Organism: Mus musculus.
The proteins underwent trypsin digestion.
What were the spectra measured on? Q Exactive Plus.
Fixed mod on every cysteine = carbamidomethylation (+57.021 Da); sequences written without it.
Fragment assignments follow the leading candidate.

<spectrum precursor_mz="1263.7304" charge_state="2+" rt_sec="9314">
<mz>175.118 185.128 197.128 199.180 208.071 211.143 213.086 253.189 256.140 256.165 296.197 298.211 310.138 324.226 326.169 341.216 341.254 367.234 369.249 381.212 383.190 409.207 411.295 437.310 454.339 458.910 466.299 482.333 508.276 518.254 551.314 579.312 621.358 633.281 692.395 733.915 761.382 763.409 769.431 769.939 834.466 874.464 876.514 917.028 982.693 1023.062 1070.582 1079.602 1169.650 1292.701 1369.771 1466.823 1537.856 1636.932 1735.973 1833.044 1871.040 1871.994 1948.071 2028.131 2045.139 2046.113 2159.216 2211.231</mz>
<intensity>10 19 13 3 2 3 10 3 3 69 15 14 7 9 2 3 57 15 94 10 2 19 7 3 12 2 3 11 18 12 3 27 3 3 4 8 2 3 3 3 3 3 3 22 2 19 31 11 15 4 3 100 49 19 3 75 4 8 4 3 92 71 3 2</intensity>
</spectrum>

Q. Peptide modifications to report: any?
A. No modification to report.

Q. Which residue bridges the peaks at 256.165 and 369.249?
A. Gap of 113.084 observed, consistent with residue mass 113.084 for leucine or isoleucine (L/I).

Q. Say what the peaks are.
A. y1 = 175.118, y4 = 518.254, y5 = 633.281, y6 = 761.382, y7 = 874.464, y9 = 1070.582, y10 = 1169.650, y12 = 1369.771, y13 = 1466.823, y13^2 = 733.915, y14 = 1537.856, y14^2 = 769.431, y15 = 1636.932, y16 = 1735.973, y17 = 1833.044, y17^2 = 917.028, y18 = 1948.071, y19 = 2045.139, y19^2 = 1023.062, y20^2 = 1079.602, b2 = 185.128, b3 = 256.165, b4 = 369.249, b5 = 482.333, a4 = 341.254, a5 = 454.339, PV internal = 197.128, IP internal = 211.143, PD internal = 213.086, PVV internal = 296.197, AII internal = 298.211, PDP internal = 310.138, IIP internal = 324.226, IPD internal = 326.169, PVVA internal = 367.234, PDPV internal = 409.207, PDPVV internal = 508.276, PVVAPS internal = 551.314, PDPVVA internal = 579.312, y14^2 M+1 = 769.939

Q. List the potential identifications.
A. LAAIIPDPVVAPSIVPVLKDEVDR, 99%